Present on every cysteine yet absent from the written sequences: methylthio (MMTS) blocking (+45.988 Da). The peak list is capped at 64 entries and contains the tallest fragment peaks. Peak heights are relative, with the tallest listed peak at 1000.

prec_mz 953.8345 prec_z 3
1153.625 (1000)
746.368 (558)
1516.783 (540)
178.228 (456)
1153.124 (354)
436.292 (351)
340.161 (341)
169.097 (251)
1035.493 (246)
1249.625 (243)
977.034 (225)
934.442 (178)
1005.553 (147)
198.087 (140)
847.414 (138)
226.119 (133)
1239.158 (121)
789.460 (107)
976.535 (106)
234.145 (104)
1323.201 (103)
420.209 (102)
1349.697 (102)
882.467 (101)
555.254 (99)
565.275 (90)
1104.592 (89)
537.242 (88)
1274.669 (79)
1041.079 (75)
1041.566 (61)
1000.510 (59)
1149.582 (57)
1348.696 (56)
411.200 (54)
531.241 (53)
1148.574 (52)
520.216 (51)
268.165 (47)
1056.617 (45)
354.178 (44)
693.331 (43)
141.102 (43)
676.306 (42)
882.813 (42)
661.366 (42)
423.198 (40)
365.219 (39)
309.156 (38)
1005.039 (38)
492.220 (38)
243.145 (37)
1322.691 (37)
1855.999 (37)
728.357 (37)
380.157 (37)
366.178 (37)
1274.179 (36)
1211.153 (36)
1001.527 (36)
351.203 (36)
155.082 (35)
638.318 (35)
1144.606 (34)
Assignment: GSAPAGNPGAAGPPLKPAVTLTSTPTQGESK
ID confidence: 99%
Elemental formula: C123H203N35O43 | Calculated monoisotopic mass: 2858.4774 Da | Precursor mass error: +1.5 ppm | Intensity explained: 64% | Bond coverage: 16 of 30 | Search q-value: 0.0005 | Taxon: Mus musculus | Observed mass: 2858.482 Da | Order not fixed by the main ion series: G1-A3, A5-N7, G9-A11, P13-K16, P17-A18, P25-Q27, G28-E29, S30-K31
Annotated peaks:
141.102 → int(AP-28)
155.082 → int(PG)
169.097 → int(AP)
198.087 → b3-18
226.119 → int(PAG)
234.145 → y2
268.165 → int(PAV)
340.161 → int(PAGN)
354.178 → int(PGAAG)
365.219 → int(GPPL)
366.178 → b5-18
420.209 → y4
423.198 → b6-18
436.292 → int(PPLK)
531.241 → y5-17
537.242 → b7-18
555.254 → b7
728.357 → y7-18
746.368 → y7
847.414 → y8
934.442 → y9
976.535 → y19^2
977.034 → y19^2 M+1
1005.039 → y20^2
1035.493 → y10
1104.592 → y23^2
1144.606 → y24-17^2
1148.574 → y11
1149.582 → y11 M+1
1153.124 → y24^2
1249.625 → y12
1274.179 → y27^2
1322.691 → y28^2
1323.201 → y28^2 M+1
1348.696 → y13
1349.697 → y29-17^2
1516.783 → y15

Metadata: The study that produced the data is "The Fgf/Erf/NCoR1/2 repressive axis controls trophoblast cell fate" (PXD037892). The sample was prepared from Mus musculus. Conditions of this sample: strain: TSGFP trophoblast stem cell line; material: trophoblast stem cells; genotype: Tbl1x-3xFlag overexpression; treatment: PD0325901; dose: 3 µM; extract: anti-FLAG co-immunoprecipitation of nuclear extract, on-bead digest; method: Orbitrap Fusion Lumos. Peptides were produced with trypsin as the protease. Fragmentation: HCD.